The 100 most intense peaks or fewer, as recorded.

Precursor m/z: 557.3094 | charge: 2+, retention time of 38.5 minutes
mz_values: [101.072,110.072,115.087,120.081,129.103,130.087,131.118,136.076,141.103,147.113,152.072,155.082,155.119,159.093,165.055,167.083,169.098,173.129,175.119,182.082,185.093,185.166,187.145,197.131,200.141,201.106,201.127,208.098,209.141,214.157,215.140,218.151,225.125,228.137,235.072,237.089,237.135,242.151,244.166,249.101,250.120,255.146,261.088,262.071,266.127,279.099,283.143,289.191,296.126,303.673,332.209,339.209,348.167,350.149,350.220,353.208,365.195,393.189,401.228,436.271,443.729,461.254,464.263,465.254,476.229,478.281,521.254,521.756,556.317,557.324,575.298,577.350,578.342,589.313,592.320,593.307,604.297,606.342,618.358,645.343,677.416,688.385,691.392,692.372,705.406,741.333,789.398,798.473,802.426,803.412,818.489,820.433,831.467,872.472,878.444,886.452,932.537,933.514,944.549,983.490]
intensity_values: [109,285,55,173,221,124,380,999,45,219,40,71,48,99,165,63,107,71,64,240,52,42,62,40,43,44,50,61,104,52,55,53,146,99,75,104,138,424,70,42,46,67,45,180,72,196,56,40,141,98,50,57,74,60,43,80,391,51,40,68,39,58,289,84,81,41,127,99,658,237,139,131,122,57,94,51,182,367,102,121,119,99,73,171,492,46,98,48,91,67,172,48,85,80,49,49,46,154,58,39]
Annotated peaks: 101.072 [imm. Q], 110.072 [imm. H], 136.076 [imm. Y], 182.082 [y1], 214.157 [a2], 225.125 [b2-NH3], 242.151 [b2], 279.099 [y2-NH3], 296.126 [y2], 303.673 [b5^2+], 350.220 [internal-HVI], 353.208 [b6^2+], 365.195 [internal-VQH], 464.263 [internal-VQHV], 478.281 [internal-QHVI], 578.342 [a5], 589.313 [b5-NH3], 606.342 [b5], 645.343 [y5], 677.416 [a6], 688.385 [b6-NH3], 705.406 [b6], 818.489 [b7], 872.472 [y7], 932.537 [b8], 983.490 [y8-NH3]
First choice: LQVQHVINY
ID confidence: secure
Other candidates: none found
Molecular formula: C51H80N14O14 | Monoisotopic mass: 1112.5978 Da | Explained intensity: 42% | Cleavages seen: 6 of 8 | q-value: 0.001 | Protein: MICOS complex subunit MIC27 (MIC27, P50945) | Protein positions: 78-86 | Organism: Saccharomyces cerevisiae | Observed mass: 1112.604 Da | Termini: one end was not made by the enzyme

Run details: Sample source (organism): Saccharomyces cerevisiae. Conditions of this sample: material: mitochondria; genotype: wild type; method: Orbitrap Exploris 480, DDA positive mode. enzyme=trypsin. The technique used to fragment the peptides was HCD.